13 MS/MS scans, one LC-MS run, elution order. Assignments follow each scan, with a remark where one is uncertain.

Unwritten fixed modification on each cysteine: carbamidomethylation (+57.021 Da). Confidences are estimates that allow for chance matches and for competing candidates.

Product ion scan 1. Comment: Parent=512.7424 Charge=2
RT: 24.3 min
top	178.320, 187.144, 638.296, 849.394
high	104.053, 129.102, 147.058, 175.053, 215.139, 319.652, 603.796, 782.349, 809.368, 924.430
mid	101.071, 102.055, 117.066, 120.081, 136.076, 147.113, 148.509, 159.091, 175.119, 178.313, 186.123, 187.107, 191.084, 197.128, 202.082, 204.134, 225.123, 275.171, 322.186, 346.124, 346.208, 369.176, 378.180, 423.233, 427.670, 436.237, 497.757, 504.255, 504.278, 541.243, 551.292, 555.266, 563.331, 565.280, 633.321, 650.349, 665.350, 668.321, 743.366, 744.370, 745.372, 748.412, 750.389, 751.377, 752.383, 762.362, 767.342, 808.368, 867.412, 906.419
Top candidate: ELGSPYCAK
Match probability: 0.99
Alternative assignments: none
Elemental formula: C44H69N11O15S; Error: +0.7 ppm; Observed mass: 1023.470 Da
Fragment assignments: {"102.055": "a1", "129.102": "y1-H2O", "136.076": "immonium Y", "147.113": "y1", "215.139": "a2", "225.123": "b2-H2O", "319.652": "y5++", "369.176": "b4-H2O", "378.180": "y3", "541.243": "y4", "638.296": "y5", "782.349": "y7"}

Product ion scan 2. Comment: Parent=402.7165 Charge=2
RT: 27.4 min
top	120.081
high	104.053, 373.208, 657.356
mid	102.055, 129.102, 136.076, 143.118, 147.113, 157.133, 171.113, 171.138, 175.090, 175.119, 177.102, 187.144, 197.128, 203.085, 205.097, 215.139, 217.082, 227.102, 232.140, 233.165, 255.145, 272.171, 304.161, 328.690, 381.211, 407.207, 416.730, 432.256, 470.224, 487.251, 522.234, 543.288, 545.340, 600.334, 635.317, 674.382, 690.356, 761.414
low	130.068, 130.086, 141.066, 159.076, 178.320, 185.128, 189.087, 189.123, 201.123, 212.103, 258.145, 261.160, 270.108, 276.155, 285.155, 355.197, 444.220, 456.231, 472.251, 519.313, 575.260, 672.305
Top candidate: FGINPEK
Match probability: 0.99
Alternative assignments: none
Elemental formula: C37H57N9O11; Error: +0.9 ppm; Observed mass: 803.418 Da
Fragment assignments: {"102.055": "immonium E", "120.081": "immonium F", "129.102": "y1-H2O", "130.086": "y1-NH3", "147.113": "y1", "177.102": "a2", "205.097": "b2", "258.145": "y2-H2O", "276.155": "y2", "285.155": "int(GIN)", "355.197": "y3-H2O", "373.208": "y3", "470.224": "y4-NH3", "487.251": "y4", "600.334": "y5", "657.356": "y6"}
Looks chimeric with: ELMASEIKER [z=3] - y1 175.119, y2 304.161, y3 432.256, y4 545.340, y5 674.382, y6 761.414

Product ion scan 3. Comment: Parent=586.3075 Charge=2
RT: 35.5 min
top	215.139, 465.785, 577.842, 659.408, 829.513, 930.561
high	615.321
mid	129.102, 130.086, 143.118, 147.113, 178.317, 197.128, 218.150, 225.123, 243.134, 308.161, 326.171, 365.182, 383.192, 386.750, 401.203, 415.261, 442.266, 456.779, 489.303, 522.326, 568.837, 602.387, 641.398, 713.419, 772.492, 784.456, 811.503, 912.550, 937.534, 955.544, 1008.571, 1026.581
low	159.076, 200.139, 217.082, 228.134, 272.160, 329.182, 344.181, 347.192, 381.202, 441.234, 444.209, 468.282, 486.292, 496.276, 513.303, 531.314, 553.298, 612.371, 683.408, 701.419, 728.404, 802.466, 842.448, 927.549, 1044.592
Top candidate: TDLNIPQSQR
Match probability: 0.45
Alternative assignments: TDLNLPQSQR (0.45)
Observed mass: 1170.600 Da
Fragment assignments for the leading candidate: {"217.082": "b2", "308.161": "y5++", "444.209": "b4", "615.321": "y5", "728.404": "y6", "842.448": "y7"}

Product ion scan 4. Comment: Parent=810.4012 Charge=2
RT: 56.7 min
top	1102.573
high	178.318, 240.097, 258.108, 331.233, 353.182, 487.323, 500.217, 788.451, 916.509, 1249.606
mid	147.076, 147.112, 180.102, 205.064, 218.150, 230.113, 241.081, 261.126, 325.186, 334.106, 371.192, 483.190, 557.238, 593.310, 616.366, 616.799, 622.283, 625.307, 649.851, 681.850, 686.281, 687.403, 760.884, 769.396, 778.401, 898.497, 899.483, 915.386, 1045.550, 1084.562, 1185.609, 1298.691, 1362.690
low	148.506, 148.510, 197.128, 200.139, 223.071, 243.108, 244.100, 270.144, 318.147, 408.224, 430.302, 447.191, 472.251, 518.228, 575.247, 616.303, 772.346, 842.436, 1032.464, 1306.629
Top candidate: EQLM[Oxidation]GEQTAEGVLAK
Match probability: 0.99
Alternative assignments: none
Elemental formula: C67H114N18O26S; Error: +0.4 ppm; Observed mass: 1618.788 Da
Fragment assignments: {"147.112": "y1", "200.139": "y2-H2O", "205.064": "int(M[Oxidation]G)", "218.150": "y2", "230.113": "a2", "240.097": "b2-H2O", "241.081": "b2-NH3", "258.108": "b2", "261.126": "int(LM[Oxidation])", "318.147": "int(LM[Oxidation]G)", "331.233": "y3", "334.106": "int(M[Oxidation]GE)", "353.182": "b3-H2O", "371.192": "b3", "430.302": "y4", "447.191": "int(LM[Oxidation]GE)", "487.323": "y5", "500.217": "b4-H2O", "518.228": "b4", "557.238": "b5-H2O", "575.247": "b5", "593.310": "y12-CH4SO++", "616.303": "y12-H2O++", "616.366": "y6", "616.799": "y12-NH3++", "625.307": "y12++", "649.851": "y13-CH4SO++", "681.850": "y13++", "686.281": "b6-H2O", "687.403": "y7", "778.401": "precursor-CH4SO++", "788.451": "y8", "898.497": "y9-H2O", "899.483": "y9-NH3", "915.386": "b8-H2O", "916.509": "y9", "1045.550": "y10", "1084.562": "y11-H2O", "1102.573": "y11", "1185.609": "y12-CH4SO", "1249.606": "y12", "1298.691": "y13-CH4SO", "1362.690": "y13"}

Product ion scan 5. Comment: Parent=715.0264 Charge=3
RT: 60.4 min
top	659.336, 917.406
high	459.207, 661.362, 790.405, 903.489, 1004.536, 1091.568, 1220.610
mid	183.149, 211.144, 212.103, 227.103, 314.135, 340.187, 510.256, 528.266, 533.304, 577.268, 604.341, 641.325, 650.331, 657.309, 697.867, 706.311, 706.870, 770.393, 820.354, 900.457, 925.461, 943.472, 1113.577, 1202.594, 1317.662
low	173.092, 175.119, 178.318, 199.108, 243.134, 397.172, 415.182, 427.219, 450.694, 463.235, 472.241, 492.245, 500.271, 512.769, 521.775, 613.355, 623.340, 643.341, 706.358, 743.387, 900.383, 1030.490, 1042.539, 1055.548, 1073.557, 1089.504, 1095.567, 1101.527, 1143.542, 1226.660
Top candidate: IEDLKDGATVAIPNEGSNSGR
Match probability: 0.90
Alternative assignments: none
Elemental formula: C88H147N27O35; Error: +1.0 ppm; Observed mass: 2142.057 Da
Fragment assignments: {"175.119": "y1", "243.134": "b2", "450.694": "y9-NH3++", "459.207": "y9++", "463.235": "b9-H2O++", "472.241": "b9++", "512.769": "b10-H2O++", "521.775": "b10++", "577.268": "y6", "706.311": "y7", "820.354": "y8", "900.383": "y9-NH3", "917.406": "y9", "925.461": "b9-H2O", "943.472": "b9", "1030.490": "y10", "1042.539": "b10", "1095.567": "b11-H2O", "1101.527": "y11", "1113.577": "b11", "1226.660": "b12"}
Looks chimeric with: LPESTLEGAGSTLR [z=2] - b2 211.144, b3 340.187, b4 427.219, b5 528.266, y5 533.304, y6 604.341, y7 661.362, b7 770.393, y8 790.405, y9 903.489, y10 1004.536, y11 1091.568, y12 1220.610, y13 1317.662

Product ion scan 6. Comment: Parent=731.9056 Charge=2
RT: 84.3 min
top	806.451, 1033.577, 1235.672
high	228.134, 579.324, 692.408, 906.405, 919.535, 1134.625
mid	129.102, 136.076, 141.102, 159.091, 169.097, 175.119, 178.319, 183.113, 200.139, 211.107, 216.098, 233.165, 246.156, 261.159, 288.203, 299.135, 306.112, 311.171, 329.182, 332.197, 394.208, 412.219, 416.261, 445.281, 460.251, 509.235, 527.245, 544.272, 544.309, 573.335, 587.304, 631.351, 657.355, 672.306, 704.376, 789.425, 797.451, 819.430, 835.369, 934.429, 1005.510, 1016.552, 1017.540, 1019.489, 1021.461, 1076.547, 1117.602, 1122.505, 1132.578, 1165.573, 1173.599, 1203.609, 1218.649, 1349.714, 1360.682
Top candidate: INTTNLNLYQLR
Match probability: 0.99
Alternative assignments: none
Elemental formula: C64H107N19O20; Error: +1.8 ppm; Observed mass: 1461.797 Da
Fragment assignments: {"136.076": "immonium Y", "175.119": "y1", "200.139": "a2", "211.107": "b2-NH3", "216.098": "int(NT)", "228.134": "b2", "288.203": "y2", "311.171": "b3-H2O", "329.182": "b3", "412.219": "b4-H2O", "416.261": "y3", "527.245": "b5-NH3", "544.272": "b5", "579.324": "y4", "657.355": "b6", "692.408": "y5", "789.425": "y6-NH3", "806.451": "y6", "919.535": "y7", "1016.552": "y8-NH3", "1033.577": "y8", "1117.602": "y9-NH3", "1134.625": "y9", "1218.649": "y10-NH3", "1235.672": "y10", "1349.714": "y11"}
Looks chimeric with: FLALLAYTDSHGR [z=2] - b2 261.159, b3 332.197, b4 445.281, y6 672.306, y7 835.369, y8 906.405, y9 1019.489, y10 1132.578, y11 1203.609

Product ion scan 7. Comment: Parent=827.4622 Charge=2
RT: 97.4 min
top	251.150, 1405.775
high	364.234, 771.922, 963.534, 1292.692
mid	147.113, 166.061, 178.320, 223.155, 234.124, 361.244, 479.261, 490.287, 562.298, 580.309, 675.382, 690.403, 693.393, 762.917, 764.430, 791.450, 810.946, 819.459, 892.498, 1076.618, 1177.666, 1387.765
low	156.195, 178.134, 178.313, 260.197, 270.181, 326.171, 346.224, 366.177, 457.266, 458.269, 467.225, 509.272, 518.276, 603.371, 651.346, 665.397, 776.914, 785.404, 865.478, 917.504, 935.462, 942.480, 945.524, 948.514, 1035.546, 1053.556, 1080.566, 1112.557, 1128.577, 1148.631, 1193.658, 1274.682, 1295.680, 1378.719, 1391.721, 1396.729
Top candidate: LHLDELAATSLETLK
Match probability: 0.90
Alternative assignments: none
Elemental formula: C73H124N18O25; Error: +6.9 ppm; Observed mass: 1652.910 Da
Fragment assignments: {"147.113": "y1", "223.155": "a2", "251.150": "b2", "260.197": "y2", "346.224": "b3-H2O", "361.244": "y3", "364.234": "b3", "366.177": "int(HLD)", "457.266": "int(LETL)", "479.261": "b4", "490.287": "y4", "603.371": "y5", "690.403": "y6", "791.450": "y7"}

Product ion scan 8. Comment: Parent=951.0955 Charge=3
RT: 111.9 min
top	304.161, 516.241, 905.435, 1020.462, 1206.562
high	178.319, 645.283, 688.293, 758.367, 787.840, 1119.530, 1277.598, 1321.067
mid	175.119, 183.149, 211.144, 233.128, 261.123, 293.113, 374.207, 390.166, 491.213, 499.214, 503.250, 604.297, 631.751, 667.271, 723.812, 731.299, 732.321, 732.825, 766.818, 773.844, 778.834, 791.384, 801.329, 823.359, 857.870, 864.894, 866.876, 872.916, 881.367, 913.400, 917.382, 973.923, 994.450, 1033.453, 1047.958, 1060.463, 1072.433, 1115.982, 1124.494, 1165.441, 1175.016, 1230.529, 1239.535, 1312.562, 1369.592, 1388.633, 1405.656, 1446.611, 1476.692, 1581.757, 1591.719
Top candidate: LPYETQFDEHDAQASVDFIEPDER
Match probability: 0.99
Alternative assignments: none
Elemental formula: C125H179N31O46; Error: +0.9 ppm; Observed mass: 2850.265 Da
Fragment assignments: {"175.119": "y1", "183.149": "a2", "211.144": "b2", "233.128": "int(PY-CO)", "261.123": "int(PY)", "293.113": "int(YE)", "304.161": "y2", "374.207": "b3", "390.166": "int(PYE)", "491.213": "int(PYET)", "499.214": "y4-NH3", "503.250": "b4", "516.241": "y4", "604.297": "b5", "645.283": "y5", "688.293": "b11++", "723.812": "b12++", "758.367": "y6", "778.834": "b13-H2O++", "787.840": "b13++", "823.359": "b14++", "857.870": "b15-H2O++", "864.894": "y15++", "866.876": "b15++", "905.435": "y7", "913.400": "y23+++", "973.923": "b17++", "994.450": "b8", "1020.462": "y8", "1060.463": "y18++", "1115.982": "y19-NH3++", "1119.530": "y9", "1124.494": "y19++", "1175.016": "y20++", "1206.562": "y10", "1230.529": "y21-H2O++", "1239.535": "y21++", "1277.598": "y11", "1312.562": "y22-NH3++", "1321.067": "y22++", "1369.592": "y23++", "1388.633": "y12-NH3", "1405.656": "y12", "1446.611": "b12", "1476.692": "y13", "1591.719": "y14"}

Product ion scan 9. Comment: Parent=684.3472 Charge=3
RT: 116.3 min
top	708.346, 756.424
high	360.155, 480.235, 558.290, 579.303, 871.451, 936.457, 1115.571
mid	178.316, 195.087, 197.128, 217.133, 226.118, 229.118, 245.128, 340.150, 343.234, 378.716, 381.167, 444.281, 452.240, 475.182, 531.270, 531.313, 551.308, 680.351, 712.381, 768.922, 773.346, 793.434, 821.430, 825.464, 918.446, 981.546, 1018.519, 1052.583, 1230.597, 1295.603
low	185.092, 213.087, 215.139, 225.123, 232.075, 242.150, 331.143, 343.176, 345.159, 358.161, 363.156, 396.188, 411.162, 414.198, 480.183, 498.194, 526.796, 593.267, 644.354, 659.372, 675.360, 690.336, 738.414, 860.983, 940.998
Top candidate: HGWVVEIDPFDPQSTPVK
Match probability: 0.99
Alternative assignments: none
Elemental formula: C95H139N23O28; Error: +1.8 ppm; Observed mass: 2050.020 Da
Fragment assignments: {"185.092": "int(DP-CO)", "195.087": "b2", "197.128": "int(PV)", "213.087": "int(DP)", "217.133": "int(PF-CO)", "226.118": "int(PQ)", "229.118": "int(VE)", "245.128": "int(PF)", "340.150": "int(EID-H2O)", "343.176": "int(GWV)", "343.234": "y3", "358.161": "int(EID)", "360.155": "int(DPF)", "363.156": "b3-H2O", "378.716": "y7++", "381.167": "b3", "414.198": "int(PQST)", "444.281": "y4", "452.240": "a4", "475.182": "int(DPFD)", "480.235": "b4", "531.313": "y5", "551.308": "a5", "558.290": "y10++", "579.303": "b5", "659.372": "y6", "680.351": "a6", "690.336": "b6-H2O", "708.346": "b6", "738.414": "y7-H2O", "756.424": "y7", "793.434": "a7", "821.430": "b7", "871.451": "y8", "918.446": "b8-H2O", "936.457": "b8", "1018.519": "y9", "1115.571": "y10", "1230.597": "y11", "1295.603": "b11"}

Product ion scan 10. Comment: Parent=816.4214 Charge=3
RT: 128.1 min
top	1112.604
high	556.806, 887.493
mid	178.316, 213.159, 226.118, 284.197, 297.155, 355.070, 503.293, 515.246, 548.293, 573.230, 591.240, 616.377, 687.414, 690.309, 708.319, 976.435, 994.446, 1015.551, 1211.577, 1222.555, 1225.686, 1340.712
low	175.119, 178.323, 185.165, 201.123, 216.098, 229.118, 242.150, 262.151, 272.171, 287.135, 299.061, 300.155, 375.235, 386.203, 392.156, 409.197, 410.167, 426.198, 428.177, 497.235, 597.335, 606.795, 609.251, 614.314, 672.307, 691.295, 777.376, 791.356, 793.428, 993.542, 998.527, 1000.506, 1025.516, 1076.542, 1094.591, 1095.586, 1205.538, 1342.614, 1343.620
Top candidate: ENTTYVTNAIDIPQAEALQLSR
Match probability: 0.99
Alternative assignments: none
Elemental formula: C105H171N29O38; Error: +3.4 ppm; Observed mass: 2446.242 Da
Fragment assignments: {"175.119": "y1", "201.123": "int(VT)", "216.098": "a2", "226.118": "int(PQ)", "229.118": "int(ID)", "242.150": "int(LQ)", "262.151": "y2", "287.135": "int(TNA)", "297.155": "int(PQA)", "300.155": "int(AID)", "375.235": "y3", "386.203": "int(VTNA)", "426.198": "int(PQAE)", "428.177": "b4-H2O", "497.235": "int(PQAEA)", "503.293": "y4", "548.293": "y10-NH3++", "556.806": "y10++", "591.240": "b5-H2O", "609.251": "b5", "616.377": "y5", "687.414": "y6", "690.309": "b6-H2O", "691.295": "b6-NH3", "708.319": "b6", "791.356": "b7-H2O", "887.493": "y8", "976.435": "b9-H2O", "994.446": "b9", "998.527": "y9-NH3", "1015.551": "y9", "1094.591": "y10-H2O", "1095.586": "y10-NH3", "1112.604": "y10", "1205.538": "b11-NH3", "1222.555": "b11", "1225.686": "y11", "1340.712": "y12"}

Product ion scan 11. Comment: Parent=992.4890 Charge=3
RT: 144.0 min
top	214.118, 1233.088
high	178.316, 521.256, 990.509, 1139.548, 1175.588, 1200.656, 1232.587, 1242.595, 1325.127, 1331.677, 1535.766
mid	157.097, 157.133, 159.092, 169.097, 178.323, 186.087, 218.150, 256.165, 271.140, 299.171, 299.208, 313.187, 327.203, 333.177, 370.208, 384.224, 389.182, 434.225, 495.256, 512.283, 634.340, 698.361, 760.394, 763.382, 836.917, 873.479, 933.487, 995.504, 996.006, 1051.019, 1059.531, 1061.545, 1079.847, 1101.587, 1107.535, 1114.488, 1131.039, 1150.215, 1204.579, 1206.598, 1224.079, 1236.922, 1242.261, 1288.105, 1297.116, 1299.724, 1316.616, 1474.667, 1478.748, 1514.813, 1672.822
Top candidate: AAALGQWCQGFLHGFGVNAGGLELSTDAK
Match probability: 0.99
Alternative assignments: none
Elemental formula: C132H199N37O40S; Error: +1.9 ppm; Observed mass: 2974.445 Da
Fragment assignments: {"157.097": "int(GV)", "159.092": "immonium W", "186.087": "int(GQ)", "214.118": "b3", "218.150": "y2", "256.165": "int(AAL)", "271.140": "int(GVN)", "299.171": "int(LGQ)", "299.208": "a4", "313.187": "int(AALG)", "327.203": "b4", "333.177": "y3", "370.208": "int(ALGQ)", "384.224": "b5", "434.225": "y4", "495.256": "b6-NH3", "512.283": "b6", "521.256": "y5", "634.340": "y6", "698.361": "b7", "763.382": "y7", "836.917": "y17++", "933.487": "y9", "990.509": "y10", "995.504": "y20++", "996.006": "y20++ M+1", "1051.019": "y21-NH3++", "1059.531": "y21++", "1061.545": "y11", "1131.039": "y22-NH3++", "1139.548": "y22++", "1175.588": "y12", "1224.079": "y23-NH3++", "1232.587": "y23++", "1233.088": "y23++ M+1", "1288.105": "y24-NH3++", "1316.616": "y25-NH3++", "1325.127": "y25++", "1331.677": "y14", "1478.748": "y15", "1535.766": "y16", "1672.822": "y17"}

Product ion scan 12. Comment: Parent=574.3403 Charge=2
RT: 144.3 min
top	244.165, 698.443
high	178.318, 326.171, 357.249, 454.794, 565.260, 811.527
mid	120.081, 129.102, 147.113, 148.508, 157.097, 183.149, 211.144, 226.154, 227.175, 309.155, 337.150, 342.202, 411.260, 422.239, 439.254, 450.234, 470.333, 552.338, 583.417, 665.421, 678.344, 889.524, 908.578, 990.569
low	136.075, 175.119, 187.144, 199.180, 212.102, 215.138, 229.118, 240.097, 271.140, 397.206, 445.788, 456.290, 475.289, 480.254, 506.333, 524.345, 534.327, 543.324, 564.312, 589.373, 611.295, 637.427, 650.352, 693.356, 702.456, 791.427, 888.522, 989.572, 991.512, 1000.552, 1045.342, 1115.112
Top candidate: [Gln->pyro-Glu]-QGAPLDIILPK
Match probability: 0.99
Alternative assignments: none
Elemental formula: C54H90N12O15; Error: +1.0 ppm; Observed mass: 1146.666 Da
Fragment assignments: {"129.102": "y1-H2O", "147.113": "y1", "183.149": "int(PL-CO)", "199.180": "int(II-CO)", "211.144": "int(PL)", "212.102": "a3", "226.154": "y2-H2O", "227.175": "int(II)", "229.118": "int(LD)", "240.097": "b3", "244.165": "y2", "309.155": "a4", "326.171": "int(PLD)", "337.150": "b4", "342.202": "int(LDI)", "357.249": "y3", "397.206": "int(APLD)", "422.239": "a5", "439.254": "int(PLDI)", "445.788": "y8-H2O++", "450.234": "b5", "454.794": "y8++", "470.333": "y4", "552.338": "int(PLDII)", "565.260": "b6", "583.417": "y5", "650.352": "a7", "665.421": "int(PLDIIL)", "678.344": "b7", "698.443": "y6", "791.427": "b8", "811.527": "y7", "908.578": "y8"}

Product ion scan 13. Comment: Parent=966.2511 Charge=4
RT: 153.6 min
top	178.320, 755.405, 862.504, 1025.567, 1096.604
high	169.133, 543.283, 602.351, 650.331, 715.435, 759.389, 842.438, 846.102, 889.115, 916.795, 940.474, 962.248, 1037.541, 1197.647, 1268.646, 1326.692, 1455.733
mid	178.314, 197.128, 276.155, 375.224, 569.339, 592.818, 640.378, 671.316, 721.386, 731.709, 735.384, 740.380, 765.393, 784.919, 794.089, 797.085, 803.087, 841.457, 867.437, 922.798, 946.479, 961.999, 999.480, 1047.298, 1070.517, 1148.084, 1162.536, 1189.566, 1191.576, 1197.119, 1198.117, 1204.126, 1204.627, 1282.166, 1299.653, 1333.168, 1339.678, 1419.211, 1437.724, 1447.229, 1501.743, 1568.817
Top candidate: RVAELADSKDVDGIVITHGTDTLEETAYFLNLVEK
Match probability: 0.99
Alternative assignments: none
Elemental formula: C170H273N43O59; Error: +1.8 ppm; Observed mass: 3860.975 Da
Fragment assignments: {"276.155": "y2", "375.224": "y3", "543.283": "b10++", "569.339": "b5", "592.818": "b11++", "602.351": "y5", "640.378": "b6", "650.331": "b12++", "715.435": "y6", "731.709": "b21+++", "735.384": "b14++", "755.405": "b7", "765.393": "b22+++", "784.919": "b15++", "803.087": "b23+++", "841.457": "b16++", "842.438": "b8", "846.102": "b24+++", "862.504": "y7", "889.115": "b25+++", "922.798": "b26+++", "946.479": "b27+++", "961.999": "precursor-NH3++++", "962.248": "precursor-NH3++++ M+1", "1025.567": "y8", "1096.604": "y9", "1197.119": "y21++", "1197.647": "y10", "1204.126": "b23++", "1204.627": "b23++ M+1", "1268.646": "b24++", "1282.166": "y23++", "1299.653": "b12", "1326.692": "y11", "1333.168": "b25++", "1339.678": "y24++", "1419.211": "b27++", "1437.724": "y12-H2O", "1455.733": "y12", "1568.817": "b15"}

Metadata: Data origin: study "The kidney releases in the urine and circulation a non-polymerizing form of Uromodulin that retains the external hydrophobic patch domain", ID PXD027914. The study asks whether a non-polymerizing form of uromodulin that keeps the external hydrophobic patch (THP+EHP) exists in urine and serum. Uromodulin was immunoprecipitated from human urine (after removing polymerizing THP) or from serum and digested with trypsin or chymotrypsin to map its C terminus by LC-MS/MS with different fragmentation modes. Digest: trypsin. Fragmentation was carried out by HCD.